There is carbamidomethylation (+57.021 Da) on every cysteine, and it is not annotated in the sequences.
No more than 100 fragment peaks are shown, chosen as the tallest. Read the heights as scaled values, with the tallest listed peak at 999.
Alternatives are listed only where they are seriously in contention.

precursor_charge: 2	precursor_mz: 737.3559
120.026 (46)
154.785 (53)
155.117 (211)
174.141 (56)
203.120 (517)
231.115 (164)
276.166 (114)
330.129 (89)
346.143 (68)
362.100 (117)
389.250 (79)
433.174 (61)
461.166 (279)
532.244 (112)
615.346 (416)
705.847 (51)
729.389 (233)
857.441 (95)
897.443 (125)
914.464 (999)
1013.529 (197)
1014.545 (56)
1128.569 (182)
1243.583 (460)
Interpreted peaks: 276.166 [y2], 389.250 [y3], 615.346 [y5], 729.389 [y6], 857.441 [y7], 914.464 [y8], 1013.529 [y9], 1128.569 [y10], 1243.583 [y11], 231.115 [b2], 346.143 [b3], 461.166 [b4], 897.443 [y8-17], 203.120 [a2], 433.174 [a4], 330.129 [internal DDV], 362.100 [internal MDD]
Interpretation: VMDDVGQNPEITR - confident, 99%
Precursor mass error: +2.9 ppm; Explained intensity: 88%; Protein match: RNA polymerase-associated protein LEO1 (leo-1, Q17431); Protein positions: 315-327; Protein's organism: Caenorhabditis elegans; Stretches of unproven order: V1-M2, P9-E10, T12-R13

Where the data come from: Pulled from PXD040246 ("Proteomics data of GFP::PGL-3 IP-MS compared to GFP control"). The sample material stems from Caenorhabditis elegans. Embryo extracts incubated with GFP-Trap beads, washed, boiled in SDS buffer, SDS-PAGE and in-gel digestion; nanoLC (C18, 73-min gradient) on Orbitrap Exploris 480 with FAIMS Pro (CV -45/-65), DDA, label-free quantification. Recorded for this sample: material: embryos; treatment: heat stress (26 °C); extract: GFP-Trap immunoprecipitation. Cleaved with trypsin. Recorded with HCD fragmentation (instrument: Orbitrap Exploris 480).